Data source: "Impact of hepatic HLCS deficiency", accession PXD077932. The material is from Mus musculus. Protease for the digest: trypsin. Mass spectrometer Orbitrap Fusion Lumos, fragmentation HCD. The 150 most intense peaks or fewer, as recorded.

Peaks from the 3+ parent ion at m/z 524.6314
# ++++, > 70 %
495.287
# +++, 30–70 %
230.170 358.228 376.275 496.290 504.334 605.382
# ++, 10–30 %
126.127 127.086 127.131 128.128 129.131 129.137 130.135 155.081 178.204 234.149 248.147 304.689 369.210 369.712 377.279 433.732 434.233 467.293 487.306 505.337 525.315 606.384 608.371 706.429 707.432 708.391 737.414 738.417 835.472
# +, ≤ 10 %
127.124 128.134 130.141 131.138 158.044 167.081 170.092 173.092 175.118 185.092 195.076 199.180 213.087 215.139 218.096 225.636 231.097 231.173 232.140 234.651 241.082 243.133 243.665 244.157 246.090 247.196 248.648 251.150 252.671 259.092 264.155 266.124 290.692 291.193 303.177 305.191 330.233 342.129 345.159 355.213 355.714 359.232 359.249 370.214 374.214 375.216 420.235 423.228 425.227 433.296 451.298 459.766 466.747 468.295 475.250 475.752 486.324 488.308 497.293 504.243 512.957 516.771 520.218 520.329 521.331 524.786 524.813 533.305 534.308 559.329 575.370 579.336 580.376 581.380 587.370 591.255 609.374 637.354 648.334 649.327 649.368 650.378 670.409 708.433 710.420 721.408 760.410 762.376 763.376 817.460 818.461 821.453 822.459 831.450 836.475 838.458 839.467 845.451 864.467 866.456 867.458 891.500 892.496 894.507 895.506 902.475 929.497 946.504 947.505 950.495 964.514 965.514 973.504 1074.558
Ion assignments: 495.29: b2, 376.28: y1, 496.29: b2 13C, 504.33: y2, 605.38: y3, 358.23: b1, 230.17: whole tag, 248.15: b2(2+), 126.13: reporter, 128.13: reporter, 369.21: b4(2+), 606.38: y3 13C, 127.13: reporter, 706.43: y4, 130.14: reporter, 505.34: y2 13C, 487.31: y2-17, 608.37: b3, 707.43: y4 13C, 377.28: y1 13C, 467.29: a2, 304.69: b3(2+), 835.47: y5, 737.41: b4, 129.13: reporter, 129.14: reporter, 738.42: b4 13C, 433.73: b5(2+), 359.23: b1 13C, 609.37: b3 13C, 305.19: b3(2+) 13C, 131.14: reporter, 488.31: y2-17 13C, 836.48: y5 13C, 128.13: reporter, 130.14: reporter, 248.65: b2(2+) 13C, 127.12: reporter, 468.30: a2 13C, 243.13: int(LE), 330.23: a1, 866.46: b5, 244.16: y2-17(2+), 964.51: y6, 259.09: int(EE), 486.32: y2-18, 231.17: whole tag 13C, 475.25: b6-18(2+), 215.14: int(LE-28), 497.29: b2 13C2, 241.08: int(EE-18), 580.38: a3, 817.46: y5-18, 587.37: y3-18, 231.10: int(ET), 251.15: int(HL), 252.67: y2(2+), 838.46: a5, 581.38: a3 13C, 213.09: int(ET-18), 946.50: y6-18, 359.25: y1-17, 708.43: y4 13C2
Match: (tmt)-QHLEETTQK(tmt)
Match probability: 99%
Mods: a TMT 6/10/11-plex tag on the N-terminus and a TMT 6/10/11-plex tag on K9; Chemical formula: C62[13C]8H116N16[15N]2O22; Intensity explained: 67%; Bond coverage: 8 of 8; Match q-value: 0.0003; Protein: Nucleoprotein TPR (Tpr, F6ZDS4); Protein positions: 1185-1193; Residues whose order the peaks leave open: none